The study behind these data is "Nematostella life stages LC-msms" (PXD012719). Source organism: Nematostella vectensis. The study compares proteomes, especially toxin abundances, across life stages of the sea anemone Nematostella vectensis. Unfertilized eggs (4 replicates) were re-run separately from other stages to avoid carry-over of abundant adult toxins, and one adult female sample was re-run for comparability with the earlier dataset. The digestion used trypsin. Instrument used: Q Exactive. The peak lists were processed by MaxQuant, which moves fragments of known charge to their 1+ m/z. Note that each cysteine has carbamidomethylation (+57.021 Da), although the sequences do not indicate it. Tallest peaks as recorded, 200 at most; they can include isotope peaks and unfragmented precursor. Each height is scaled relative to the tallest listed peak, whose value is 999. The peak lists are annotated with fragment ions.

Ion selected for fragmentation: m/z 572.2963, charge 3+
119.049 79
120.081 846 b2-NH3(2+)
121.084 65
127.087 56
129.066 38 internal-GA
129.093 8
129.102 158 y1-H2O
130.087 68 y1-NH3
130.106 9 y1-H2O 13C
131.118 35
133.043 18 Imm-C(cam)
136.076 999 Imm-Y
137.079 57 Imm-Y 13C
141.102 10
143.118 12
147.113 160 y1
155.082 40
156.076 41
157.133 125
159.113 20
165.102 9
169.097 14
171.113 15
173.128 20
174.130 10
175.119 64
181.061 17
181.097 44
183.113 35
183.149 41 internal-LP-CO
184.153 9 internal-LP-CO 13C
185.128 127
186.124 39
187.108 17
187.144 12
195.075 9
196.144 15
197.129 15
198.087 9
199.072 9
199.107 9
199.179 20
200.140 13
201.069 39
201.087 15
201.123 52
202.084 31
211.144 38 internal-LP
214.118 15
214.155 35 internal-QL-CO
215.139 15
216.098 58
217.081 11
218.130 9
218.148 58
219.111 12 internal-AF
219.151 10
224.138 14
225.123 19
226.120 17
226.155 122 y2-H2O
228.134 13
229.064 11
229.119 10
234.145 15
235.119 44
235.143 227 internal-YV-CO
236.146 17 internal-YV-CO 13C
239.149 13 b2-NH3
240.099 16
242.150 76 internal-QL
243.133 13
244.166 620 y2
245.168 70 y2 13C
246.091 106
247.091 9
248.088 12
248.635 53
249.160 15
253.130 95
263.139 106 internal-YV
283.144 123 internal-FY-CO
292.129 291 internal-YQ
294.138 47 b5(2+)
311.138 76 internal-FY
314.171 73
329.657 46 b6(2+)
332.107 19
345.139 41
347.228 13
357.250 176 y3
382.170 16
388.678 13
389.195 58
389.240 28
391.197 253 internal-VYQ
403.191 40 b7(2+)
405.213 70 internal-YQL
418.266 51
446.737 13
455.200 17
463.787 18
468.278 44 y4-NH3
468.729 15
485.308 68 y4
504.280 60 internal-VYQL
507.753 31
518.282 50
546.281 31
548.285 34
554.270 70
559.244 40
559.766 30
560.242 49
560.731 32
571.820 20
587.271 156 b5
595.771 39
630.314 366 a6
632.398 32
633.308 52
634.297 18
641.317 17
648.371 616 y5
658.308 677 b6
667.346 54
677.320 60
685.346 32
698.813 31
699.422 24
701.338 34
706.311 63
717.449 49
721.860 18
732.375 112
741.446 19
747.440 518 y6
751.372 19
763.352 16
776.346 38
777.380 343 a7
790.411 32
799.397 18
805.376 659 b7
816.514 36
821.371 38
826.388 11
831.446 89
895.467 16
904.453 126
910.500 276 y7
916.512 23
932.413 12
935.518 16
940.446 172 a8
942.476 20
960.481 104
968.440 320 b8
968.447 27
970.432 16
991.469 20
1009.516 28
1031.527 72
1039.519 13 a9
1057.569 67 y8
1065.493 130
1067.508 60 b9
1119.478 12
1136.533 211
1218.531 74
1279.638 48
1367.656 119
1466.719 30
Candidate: VRNCGAFYVYQLPK, probability 0.99
Formula: C79H119N21O20S
Theoretical neutral mass: 1713.8661 Da
Precursor error: +0.6 ppm
Intensity explained: 67%
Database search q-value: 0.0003
Order not shown by the fragments: V1-G5